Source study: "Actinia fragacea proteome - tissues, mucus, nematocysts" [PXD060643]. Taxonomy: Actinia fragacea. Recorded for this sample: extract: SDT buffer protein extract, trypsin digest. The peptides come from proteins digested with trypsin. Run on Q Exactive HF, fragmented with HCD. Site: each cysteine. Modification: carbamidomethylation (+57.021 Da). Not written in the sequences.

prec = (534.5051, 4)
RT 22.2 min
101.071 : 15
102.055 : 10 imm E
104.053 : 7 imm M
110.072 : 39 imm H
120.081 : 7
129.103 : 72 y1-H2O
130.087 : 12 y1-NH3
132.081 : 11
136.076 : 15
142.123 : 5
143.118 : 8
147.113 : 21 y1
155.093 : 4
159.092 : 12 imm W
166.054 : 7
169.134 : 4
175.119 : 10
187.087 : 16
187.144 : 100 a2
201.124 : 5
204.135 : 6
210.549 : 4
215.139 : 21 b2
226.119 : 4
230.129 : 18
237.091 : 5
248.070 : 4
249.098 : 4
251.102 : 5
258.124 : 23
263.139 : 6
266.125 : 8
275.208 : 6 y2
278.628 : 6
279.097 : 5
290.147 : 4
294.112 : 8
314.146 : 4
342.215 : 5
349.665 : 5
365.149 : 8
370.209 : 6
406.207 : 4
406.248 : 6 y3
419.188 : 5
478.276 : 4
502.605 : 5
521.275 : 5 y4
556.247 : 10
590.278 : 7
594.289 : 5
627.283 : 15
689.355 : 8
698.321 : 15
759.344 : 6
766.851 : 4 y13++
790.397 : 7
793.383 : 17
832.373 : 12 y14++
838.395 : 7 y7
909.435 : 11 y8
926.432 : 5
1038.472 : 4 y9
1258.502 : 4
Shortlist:
#1 TIAWMDKNHEASTEDMKK: 0.99
Modified residues: none; Formula: C90H143N25O31S2; Precursor mass error: +4.2 ppm; Intensity explained: 49%; Bonds covered: 10 of 17; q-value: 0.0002; Measured neutral mass: 2133.991 Da; Order taken from the database: T1-I2, A3-W4, D6-H9, S12-E14
Likely co-fragmented peptide: HQLVEADIAAHEDR [z=3] - y1 175.119, b2 266.125, y2 290.147, y3 419.188, b4 478.276, y4 556.247, y5 627.283, y6 698.321, b7 793.383, y8 926.432